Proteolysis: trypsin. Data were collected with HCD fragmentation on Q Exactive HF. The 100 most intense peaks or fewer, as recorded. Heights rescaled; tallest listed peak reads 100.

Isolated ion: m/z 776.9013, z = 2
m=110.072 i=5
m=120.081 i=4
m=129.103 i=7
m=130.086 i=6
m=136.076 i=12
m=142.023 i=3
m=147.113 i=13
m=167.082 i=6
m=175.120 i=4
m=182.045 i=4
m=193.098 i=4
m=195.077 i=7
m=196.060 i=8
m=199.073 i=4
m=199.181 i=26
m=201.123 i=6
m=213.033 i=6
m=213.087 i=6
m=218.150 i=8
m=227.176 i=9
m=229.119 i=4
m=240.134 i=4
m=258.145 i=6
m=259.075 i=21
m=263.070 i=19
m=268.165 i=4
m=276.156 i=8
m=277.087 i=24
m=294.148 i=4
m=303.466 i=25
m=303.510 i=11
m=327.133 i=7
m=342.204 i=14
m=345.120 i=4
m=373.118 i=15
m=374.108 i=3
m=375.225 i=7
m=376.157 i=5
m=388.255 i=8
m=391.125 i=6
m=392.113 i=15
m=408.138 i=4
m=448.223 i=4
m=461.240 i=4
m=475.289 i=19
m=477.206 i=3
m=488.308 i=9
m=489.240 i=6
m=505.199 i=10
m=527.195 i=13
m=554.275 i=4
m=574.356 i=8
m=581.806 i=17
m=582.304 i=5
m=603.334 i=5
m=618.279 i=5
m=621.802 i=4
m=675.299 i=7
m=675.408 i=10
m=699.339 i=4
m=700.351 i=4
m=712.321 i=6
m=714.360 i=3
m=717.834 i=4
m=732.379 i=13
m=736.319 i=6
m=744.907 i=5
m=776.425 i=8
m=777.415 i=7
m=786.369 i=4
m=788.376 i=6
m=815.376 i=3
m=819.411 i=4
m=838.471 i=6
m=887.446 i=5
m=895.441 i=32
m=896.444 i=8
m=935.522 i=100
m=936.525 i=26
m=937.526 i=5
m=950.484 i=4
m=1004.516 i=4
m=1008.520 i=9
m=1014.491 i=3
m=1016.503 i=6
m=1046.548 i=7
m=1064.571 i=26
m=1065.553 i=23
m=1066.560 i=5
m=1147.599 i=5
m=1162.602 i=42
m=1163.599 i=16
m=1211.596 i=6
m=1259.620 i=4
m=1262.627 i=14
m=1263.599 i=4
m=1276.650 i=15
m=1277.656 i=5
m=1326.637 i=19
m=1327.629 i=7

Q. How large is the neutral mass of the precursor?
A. 1551.788 Da [(m/z − 1.00728) × 2].

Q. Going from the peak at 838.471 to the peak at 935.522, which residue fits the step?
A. The match is proline (P): gap 97.051, residue mass 97.053.

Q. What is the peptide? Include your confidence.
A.
* ILDM(+15.99)EPYTVSGLAK [firm]

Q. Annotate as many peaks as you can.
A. y(1) +K = 147.113 | y(2) +A = 218.150 | y(4) +GL = 388.255 | y(5) +S = 475.289 | y(6) +V = 574.356 | y(7) +T = 675.408 | y(8) +Y = 838.471 | y(9) +P = 935.522 | y(10) +E = 1064.571 | y(11) +M(+15.99) = 1211.596 | y(12) +D = 1326.637 | b(2) +IL = 227.176 | b(3) +D = 342.204 | b(4) +M(+15.99) = 489.240 | b(5) +E = 618.279 | y(1)-H2O = 129.103 | y(1)-NH3 = 130.086 | y(2)-NH3 = 201.123 | y(10)-H2O = 1046.548 | y(11)-CH4SO = 1147.599 | y(12)-CH4SO = 1262.627 | a(2) = 199.181 | precursor-CH4SO²⁺ = 744.907 | internal SGL-H2O = 240.134 | internal SGL = 258.145 | internal LDM(+15.99) = 376.157 | internal DM(+15.99)E = 392.113 | internal PYTV = 461.240 | internal LDM(+15.99)E = 505.199 | imm(Y) = 136.076 | y(9) 13C = 936.525 | y(9) 13C2 = 937.526 | y(12) 13C = 1327.629

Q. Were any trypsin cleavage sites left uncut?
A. Missed cleavages: none.

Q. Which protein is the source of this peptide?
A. Probable ubiquitin carboxyl-terminal hydrolase FAF (faf, P55824), residues 1936 to 1949.